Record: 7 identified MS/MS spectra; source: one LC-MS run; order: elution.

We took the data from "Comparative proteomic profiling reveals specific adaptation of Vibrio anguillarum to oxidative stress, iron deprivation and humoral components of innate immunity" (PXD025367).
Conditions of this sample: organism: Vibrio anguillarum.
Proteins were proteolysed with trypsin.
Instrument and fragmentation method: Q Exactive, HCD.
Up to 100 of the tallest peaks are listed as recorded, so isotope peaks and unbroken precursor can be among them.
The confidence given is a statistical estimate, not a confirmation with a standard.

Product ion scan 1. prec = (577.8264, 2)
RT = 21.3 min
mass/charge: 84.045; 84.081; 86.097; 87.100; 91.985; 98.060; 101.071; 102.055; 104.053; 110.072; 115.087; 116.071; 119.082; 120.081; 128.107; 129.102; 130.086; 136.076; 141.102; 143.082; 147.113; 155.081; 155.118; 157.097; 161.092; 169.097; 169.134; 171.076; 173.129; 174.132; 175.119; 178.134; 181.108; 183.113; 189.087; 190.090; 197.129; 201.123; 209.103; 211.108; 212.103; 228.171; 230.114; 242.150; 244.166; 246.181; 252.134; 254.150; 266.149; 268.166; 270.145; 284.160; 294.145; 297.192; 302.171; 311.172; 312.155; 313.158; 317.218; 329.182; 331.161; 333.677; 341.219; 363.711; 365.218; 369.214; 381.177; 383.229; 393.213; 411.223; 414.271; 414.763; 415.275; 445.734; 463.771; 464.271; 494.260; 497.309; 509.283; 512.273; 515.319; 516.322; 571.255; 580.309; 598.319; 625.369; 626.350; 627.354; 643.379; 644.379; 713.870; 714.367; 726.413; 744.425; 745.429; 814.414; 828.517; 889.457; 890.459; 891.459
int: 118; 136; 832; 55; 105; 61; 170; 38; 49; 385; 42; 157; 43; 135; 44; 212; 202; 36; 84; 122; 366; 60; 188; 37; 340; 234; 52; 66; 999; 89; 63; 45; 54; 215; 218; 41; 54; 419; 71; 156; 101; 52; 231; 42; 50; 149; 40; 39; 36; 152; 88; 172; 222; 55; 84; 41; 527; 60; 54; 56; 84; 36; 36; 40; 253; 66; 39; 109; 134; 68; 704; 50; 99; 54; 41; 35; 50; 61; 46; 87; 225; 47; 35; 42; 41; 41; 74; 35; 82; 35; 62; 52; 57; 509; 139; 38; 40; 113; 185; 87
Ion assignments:
- y4, 414.271
- b3, 312.155
- y7, 744.425
- y1, 147.113
- y5, 515.319
- b3-H2O, 294.145
- a2, 183.113
- y1-H2O, 129.102
- y1-NH3, 130.086
- a3, 284.160
- immonium Q, 101.071
- b2, 211.108
- PAV internal, 268.166
- y2, 246.181
- y7 M+1, 745.429
- immonium K-NH3, 84.081
- b4-H2O, 393.213
- a1, 84.045
- a4, 383.229
- y4 M+1, 415.275
- TPA internal, 270.145
- b5, 512.273
- TVT internal, 302.171
- TQT internal, 331.161
- y6, 643.379
- y6-NH3, 626.350
- b4, 411.223
- TPAV internal, 369.214
- y5-H2O, 497.309
- b3 M+1, 313.158
- y7-H2O, 726.413
- VTQ internal, 329.182
- y3, 317.218
- y2-H2O, 228.171
- b5-H2O, 494.260
- y5 M+1, 516.322
- VTQ-H2O internal, 311.172
- y6-H2O, 625.369
- y9-H2O 2+, 463.771
- TPA-H2O internal, 252.134
- y7-H2O 2+, 363.711
- y6-NH3 M+1, 627.354
- y6 M+1, 644.379
- y9-H2O 2+ M+1, 464.271
Likeliest peptide: (pyro)-QVTVTQTPAVK
Est. probability: 99%
PTMs: cyclisation to pyroglutamate on the N-terminus
Monoisotopic mass: 1153.6343 Da
Cleavages seen: 9 of 10

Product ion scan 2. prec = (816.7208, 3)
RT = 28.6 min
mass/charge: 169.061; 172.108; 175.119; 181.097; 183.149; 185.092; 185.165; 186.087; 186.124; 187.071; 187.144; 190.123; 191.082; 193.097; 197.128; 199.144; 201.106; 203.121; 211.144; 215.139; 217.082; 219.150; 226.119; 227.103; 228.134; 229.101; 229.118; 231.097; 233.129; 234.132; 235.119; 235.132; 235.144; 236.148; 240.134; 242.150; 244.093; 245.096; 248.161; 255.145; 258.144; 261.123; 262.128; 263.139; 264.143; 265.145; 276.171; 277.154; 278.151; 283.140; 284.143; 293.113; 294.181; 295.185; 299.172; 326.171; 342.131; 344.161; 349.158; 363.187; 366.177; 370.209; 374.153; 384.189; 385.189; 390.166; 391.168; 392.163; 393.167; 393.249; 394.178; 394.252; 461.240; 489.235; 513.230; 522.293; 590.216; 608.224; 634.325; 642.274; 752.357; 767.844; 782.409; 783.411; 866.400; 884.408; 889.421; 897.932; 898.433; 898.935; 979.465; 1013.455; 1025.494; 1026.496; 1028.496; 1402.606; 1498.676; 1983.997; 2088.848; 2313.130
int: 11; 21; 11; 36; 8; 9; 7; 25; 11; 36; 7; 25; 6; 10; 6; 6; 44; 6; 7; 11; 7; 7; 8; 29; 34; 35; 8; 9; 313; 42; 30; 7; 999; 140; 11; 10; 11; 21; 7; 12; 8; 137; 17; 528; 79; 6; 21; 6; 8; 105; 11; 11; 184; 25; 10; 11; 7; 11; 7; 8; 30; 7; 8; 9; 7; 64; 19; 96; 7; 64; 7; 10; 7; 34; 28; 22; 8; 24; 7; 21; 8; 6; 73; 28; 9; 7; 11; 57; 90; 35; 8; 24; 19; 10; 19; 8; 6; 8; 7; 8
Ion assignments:
- a2, 235.144
- b2, 263.139
- PY-CO internal, 233.129
- y2, 294.181
- a2 M+1, 236.148
- PY internal, 261.123
- PGQ internal, 283.140
- MPY internal, 392.163
- y15 2+ M+1, 898.433
- b2 M+1, 264.143
- y6, 782.409
- y3, 393.249
- EPY internal, 390.166
- y15 2+, 897.932
- MP-CO internal, 201.106
- PY-CO internal M+1, 234.132
- y15 2+ M+2, 898.935
- MP internal, 229.101
- PYEV internal, 489.235
- EP internal, 227.103
- PGQTE internal, 513.230
- y6 M+1, 783.411
- GQ internal, 186.087
- y2 M+1, 295.185
- y4, 522.293
- y2-H2O, 276.171
- PGQTEE internal, 642.274
- y8, 1025.494
- EPY internal M+1, 391.168
- PY internal M+1, 262.128
- NE internal, 244.093
- y15-NH3 2+, 889.421
- EK-H2O internal, 240.134
- YE internal, 293.113
- PGQ internal M+1, 284.143
- y3 M+1, 394.252
- y8 M+1, 1026.496
- PGQT internal, 384.189
- TE internal, 231.097
- EK internal, 258.144
- EV internal, 229.118
- y16 2+, 979.465
- MPY internal M+1, 393.167
- b3, 394.178
- y3 2+, 197.128
- b2 M+2, 265.145
- y2-NH3, 277.154
Likeliest peptide: YVMPYPGQTEEKNEPYEVFK
Est. probability: 90%
PTMs: none
Monoisotopic mass: 2447.1355 Da
Cleavages seen: 9 of 19

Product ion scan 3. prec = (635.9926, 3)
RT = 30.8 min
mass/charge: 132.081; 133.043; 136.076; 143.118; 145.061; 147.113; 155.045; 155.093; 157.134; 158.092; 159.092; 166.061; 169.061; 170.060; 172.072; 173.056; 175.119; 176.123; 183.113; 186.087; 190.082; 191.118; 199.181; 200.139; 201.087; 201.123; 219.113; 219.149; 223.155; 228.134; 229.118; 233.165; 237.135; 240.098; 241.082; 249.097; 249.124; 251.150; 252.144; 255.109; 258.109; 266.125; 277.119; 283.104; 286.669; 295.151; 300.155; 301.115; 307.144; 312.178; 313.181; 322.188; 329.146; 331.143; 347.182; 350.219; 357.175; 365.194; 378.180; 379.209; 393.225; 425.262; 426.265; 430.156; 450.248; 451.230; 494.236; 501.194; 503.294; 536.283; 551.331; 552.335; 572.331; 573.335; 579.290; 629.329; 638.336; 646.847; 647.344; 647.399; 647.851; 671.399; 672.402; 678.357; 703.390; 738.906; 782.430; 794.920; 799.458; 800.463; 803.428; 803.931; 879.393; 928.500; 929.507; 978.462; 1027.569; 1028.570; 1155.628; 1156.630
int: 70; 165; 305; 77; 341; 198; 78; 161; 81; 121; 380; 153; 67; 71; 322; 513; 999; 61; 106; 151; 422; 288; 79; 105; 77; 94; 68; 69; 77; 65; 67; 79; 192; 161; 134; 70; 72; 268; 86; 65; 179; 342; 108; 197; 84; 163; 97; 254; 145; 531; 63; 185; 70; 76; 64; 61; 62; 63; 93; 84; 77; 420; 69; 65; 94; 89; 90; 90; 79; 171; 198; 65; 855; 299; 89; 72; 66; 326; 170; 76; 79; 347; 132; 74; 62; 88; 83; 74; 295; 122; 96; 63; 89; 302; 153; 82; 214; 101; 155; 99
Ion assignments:
- y1, 175.119
- y4, 572.331
- y2, 312.178
- b2, 173.056
- y3, 425.262
- y5, 671.399
- HQ internal, 266.125
- a2, 145.061
- y10 2+, 646.847
- y7, 928.500
- y4 M+1, 573.335
- y6, 799.458
- IH internal, 251.150
- b3, 301.115
- y8, 1027.569
- b3-H2O, 283.104
- AIH internal, 322.188
- QE internal, 258.109
- y10 2+ M+1, 647.344
- y2-NH3, 295.151
- QE-H2O internal, 240.098
- y9, 1155.628
- y7 M+1, 929.507
- GQ internal, 186.087
- y5 M+1, 672.402
- y6 M+1, 800.463
- y1-NH3, 158.092
- QV-CO internal, 200.139
- y8 M+1, 1028.570
- y9 M+1, 1156.630
- y13 2+, 803.428
- VE-CO internal, 201.123
- AIHQ internal, 450.248
- b5, 501.194
- HQVE internal, 494.236
- EAIH internal, 451.230
- b8, 879.393
- y12 2+, 738.906
- y4 2+, 286.669
- IHQ internal, 379.209
- y6-NH3, 782.430
- b9, 978.462
- y10 2+ M+2, 647.851
- b2-H2O, 155.045
- IH-CO internal, 223.155
- EA internal, 201.087
- y13-NH3 2+, 794.920
- QEA internal, 329.146
- y3 M+1, 426.265
- VE internal, 229.118
- y10-NH3 2+, 638.336
- QV internal, 228.134
- b4, 430.156
- HQV internal, 365.194
- y2 M+1, 313.181
- y13 2+ M+1, 803.931
- y11 2+, 703.390
- QVE internal, 357.175
- y1 M+1, 176.123
Likeliest peptide: DGQEAIHQVEQVFIHR
Est. probability: 99%
PTMs: none
Monoisotopic mass: 1904.9493 Da
Cleavages seen: 14 of 15

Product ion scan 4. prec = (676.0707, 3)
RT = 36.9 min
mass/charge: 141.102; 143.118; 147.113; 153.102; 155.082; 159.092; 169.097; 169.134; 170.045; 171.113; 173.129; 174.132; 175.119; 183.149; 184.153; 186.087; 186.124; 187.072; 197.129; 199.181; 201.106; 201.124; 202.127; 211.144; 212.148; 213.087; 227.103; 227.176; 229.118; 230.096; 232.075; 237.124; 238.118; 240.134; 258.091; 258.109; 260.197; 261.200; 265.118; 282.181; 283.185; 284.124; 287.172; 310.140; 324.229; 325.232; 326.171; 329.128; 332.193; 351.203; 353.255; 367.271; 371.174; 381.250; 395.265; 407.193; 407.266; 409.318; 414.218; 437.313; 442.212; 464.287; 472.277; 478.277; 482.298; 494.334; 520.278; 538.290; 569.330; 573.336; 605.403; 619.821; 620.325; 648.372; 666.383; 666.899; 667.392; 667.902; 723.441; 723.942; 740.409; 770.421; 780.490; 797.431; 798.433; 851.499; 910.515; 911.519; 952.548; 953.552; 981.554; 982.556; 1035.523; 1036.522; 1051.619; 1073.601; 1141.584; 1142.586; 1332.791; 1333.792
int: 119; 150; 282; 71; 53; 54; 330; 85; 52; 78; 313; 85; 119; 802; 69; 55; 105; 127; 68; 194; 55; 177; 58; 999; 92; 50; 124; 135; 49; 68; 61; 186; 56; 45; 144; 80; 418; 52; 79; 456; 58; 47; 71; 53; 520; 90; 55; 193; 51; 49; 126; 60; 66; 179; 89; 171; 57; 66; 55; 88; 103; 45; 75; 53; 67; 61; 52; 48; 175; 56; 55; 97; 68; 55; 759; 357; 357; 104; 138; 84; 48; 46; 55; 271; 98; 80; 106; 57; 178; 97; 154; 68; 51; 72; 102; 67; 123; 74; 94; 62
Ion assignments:
- y6, 666.383
- PLI internal, 324.229
- LPA internal, 282.181
- y2, 260.197
- y13 2+, 666.899
- y6 M+1, 667.392
- y1, 147.113
- PALV internal, 381.250
- y9, 952.548
- y5, 569.330
- PPPD internal, 407.193
- y14 2+, 723.441
- y10, 1051.619
- y9 M+1, 953.552
- y13, 1332.791
- PLI internal M+1, 325.232
- ILPA internal, 395.265
- PLIL internal, 437.313
- y14 2+ M+1, 723.942
- b3, 258.109
- y8, 851.499
- y4, 472.277
- TGK internal, 287.172
- PALVT internal, 482.298
- y13 M+1, 1333.792
- LPA internal M+1, 283.185
- PLILPA internal, 605.403
- PDI internal, 326.171
- y6-H2O, 648.372
- PPD internal, 310.140
- y2 M+1, 261.200
- PPPDI internal, 520.278
- GEP internal, 284.124
Likeliest peptide: AGEPLILPALVTGKPPPDIK
Est. probability: 99%
PTMs: none
Monoisotopic mass: 2025.1874 Da
Cleavages seen: 11 of 19

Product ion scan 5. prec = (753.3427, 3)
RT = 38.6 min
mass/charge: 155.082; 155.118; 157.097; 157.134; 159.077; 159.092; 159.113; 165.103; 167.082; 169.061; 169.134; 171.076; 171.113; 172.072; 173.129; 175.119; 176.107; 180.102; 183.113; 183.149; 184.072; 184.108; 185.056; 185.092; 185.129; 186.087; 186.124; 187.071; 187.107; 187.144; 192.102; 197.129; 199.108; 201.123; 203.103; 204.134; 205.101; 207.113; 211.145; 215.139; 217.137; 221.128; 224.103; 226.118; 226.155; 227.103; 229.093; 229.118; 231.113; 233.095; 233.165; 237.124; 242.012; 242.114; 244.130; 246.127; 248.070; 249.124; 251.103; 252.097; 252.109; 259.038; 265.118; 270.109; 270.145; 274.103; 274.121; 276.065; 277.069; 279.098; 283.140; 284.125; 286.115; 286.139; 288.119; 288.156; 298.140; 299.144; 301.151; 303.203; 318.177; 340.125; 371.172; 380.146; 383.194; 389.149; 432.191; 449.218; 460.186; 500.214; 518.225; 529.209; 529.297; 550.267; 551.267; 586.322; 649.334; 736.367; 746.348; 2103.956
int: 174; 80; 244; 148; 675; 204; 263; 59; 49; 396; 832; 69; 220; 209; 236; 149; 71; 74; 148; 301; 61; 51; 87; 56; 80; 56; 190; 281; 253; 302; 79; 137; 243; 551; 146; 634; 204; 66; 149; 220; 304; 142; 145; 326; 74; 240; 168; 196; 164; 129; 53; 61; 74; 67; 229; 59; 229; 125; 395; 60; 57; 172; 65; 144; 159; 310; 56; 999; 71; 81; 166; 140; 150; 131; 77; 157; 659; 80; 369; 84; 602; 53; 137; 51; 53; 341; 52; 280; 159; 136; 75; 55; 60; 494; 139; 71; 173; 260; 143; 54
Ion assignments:
- b2, 276.065
- y2, 204.134
- y3, 318.177
- y5, 550.267
- y3-NH3, 301.151
- b3, 389.149
- TGD internal, 274.103
- y4, 449.218
- y7, 736.367
- y2-NH3, 187.107
- a2, 248.070
- y2-H2O, 186.124
- y6, 649.334
- SVT-H2O internal, 270.145
- b4, 460.186
- SVT internal, 288.156
- NNG internal, 286.115
- y5 M+1, 551.267
- GLD internal, 286.139
- b2 M+1, 277.069
- y4-NH3, 432.191
- DYT internal, 380.146
Likeliest peptide: DC(cam)LANNGLDYTGDLSVTMNGK
Est. probability: 90%
PTMs: carbamidomethylation on C2
Monoisotopic mass: 2256.9991 Da
Cleavages seen: 9 of 20

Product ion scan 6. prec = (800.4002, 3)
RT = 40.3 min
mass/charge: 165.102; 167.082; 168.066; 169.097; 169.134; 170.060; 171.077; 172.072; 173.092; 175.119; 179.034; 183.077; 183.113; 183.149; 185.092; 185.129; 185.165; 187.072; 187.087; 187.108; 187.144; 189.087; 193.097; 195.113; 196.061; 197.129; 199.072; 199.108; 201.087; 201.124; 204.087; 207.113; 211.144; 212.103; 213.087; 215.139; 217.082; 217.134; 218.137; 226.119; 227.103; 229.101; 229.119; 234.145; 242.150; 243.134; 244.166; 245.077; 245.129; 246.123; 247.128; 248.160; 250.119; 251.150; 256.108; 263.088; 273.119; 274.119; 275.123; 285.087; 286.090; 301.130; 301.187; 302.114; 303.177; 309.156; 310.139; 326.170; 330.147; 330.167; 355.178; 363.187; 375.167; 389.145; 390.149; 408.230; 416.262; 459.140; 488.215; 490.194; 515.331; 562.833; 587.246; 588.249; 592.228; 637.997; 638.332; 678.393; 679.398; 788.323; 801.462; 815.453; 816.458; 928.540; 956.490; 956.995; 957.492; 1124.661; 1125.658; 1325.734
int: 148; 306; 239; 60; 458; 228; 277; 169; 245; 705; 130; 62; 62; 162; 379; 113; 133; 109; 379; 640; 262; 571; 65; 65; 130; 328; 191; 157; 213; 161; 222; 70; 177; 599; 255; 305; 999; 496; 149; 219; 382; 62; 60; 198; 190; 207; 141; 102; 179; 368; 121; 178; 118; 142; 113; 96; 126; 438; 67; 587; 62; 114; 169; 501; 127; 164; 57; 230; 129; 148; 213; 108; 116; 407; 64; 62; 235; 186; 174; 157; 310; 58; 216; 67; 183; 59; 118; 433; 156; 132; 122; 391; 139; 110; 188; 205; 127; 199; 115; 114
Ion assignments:
- y1, 175.119
- b2, 187.108
- y5, 678.393
- y6, 815.453
- y4, 515.331
- y3, 416.262
- b3-H2O, 355.178
- y17 2+ M+1, 956.995
- y9, 1124.661
- y17 2+, 956.490
- b4, 488.215
- y5 M+1, 679.398
- y6 M+1, 816.458
- y2, 303.177
- y17 2+ M+2, 957.492
- y9 M+1, 1125.658
- y12, 1325.734
- y7, 928.540
- y6 2+, 408.230
- b2-H2O, 169.097
- y9 2+, 562.833
Likeliest peptide: VSWDPPNYDGGSPVLHYVLQR
Est. probability: 99%
PTMs: none
Monoisotopic mass: 2398.1706 Da
Cleavages seen: 11 of 20

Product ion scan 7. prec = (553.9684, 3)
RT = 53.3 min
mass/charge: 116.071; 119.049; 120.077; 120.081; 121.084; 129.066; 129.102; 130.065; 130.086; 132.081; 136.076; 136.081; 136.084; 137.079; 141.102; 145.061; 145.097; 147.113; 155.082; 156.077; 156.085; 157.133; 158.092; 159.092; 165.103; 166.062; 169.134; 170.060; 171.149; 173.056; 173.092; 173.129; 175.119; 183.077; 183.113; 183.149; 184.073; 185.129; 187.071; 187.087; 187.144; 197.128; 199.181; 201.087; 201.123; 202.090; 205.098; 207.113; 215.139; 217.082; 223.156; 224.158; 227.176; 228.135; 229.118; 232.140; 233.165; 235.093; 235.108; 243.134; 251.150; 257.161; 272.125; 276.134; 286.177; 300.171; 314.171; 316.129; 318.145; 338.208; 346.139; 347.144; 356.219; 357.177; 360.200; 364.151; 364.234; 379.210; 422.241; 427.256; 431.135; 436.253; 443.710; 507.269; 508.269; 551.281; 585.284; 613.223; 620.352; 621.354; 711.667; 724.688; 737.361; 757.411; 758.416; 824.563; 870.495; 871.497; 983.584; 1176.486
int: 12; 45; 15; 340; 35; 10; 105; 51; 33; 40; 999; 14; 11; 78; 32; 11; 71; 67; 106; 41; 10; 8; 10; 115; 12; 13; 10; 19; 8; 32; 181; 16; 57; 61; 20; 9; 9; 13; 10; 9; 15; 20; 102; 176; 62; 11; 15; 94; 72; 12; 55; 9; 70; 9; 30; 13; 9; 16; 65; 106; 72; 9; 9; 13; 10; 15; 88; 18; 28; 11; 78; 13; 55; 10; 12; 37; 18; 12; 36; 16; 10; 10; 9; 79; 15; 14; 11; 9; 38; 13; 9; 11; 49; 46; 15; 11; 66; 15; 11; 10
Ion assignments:
- immonium Y, 136.076
- immonium F, 120.081
- a2, 173.092
- b2, 201.087
- EL internal, 243.134
- LI-CO internal, 199.181
- AY-CO internal, 207.113
- AEL internal, 314.171
- y4, 507.269
- immonium Y M+1, 137.079
- b3-H2O, 346.139
- LH internal, 251.150
- EL-CO internal, 215.139
- LI internal, 227.176
- y7, 870.495
- AY internal, 235.108
- b2-H2O, 183.077
- y1, 175.119
- ELI internal, 356.219
- LH-CO internal, 223.156
- y6, 757.411
- y5, 620.352
- b3, 364.151
- immonium F M+1, 121.084
- ILH internal, 364.234
- AELI internal, 427.256
- y7 M+1, 871.497
- y4 M+1, 508.269
- y6 M+1, 758.416
- b3-H2O M+1, 347.144
- y2, 232.140
- FQ internal, 276.134
- y5 M+1, 621.354
- y3, 360.200
- y6 2+, 379.210
- b2 M+1, 202.090
- y8, 983.584
- ELI-H2O internal, 338.208
- y1-NH3, 158.092
- LH-CO internal M+1, 224.158
Likeliest peptide: EAYAELILHIFQGR
Est. probability: 99%
PTMs: none
Monoisotopic mass: 1658.8780 Da
Cleavages seen: 10 of 13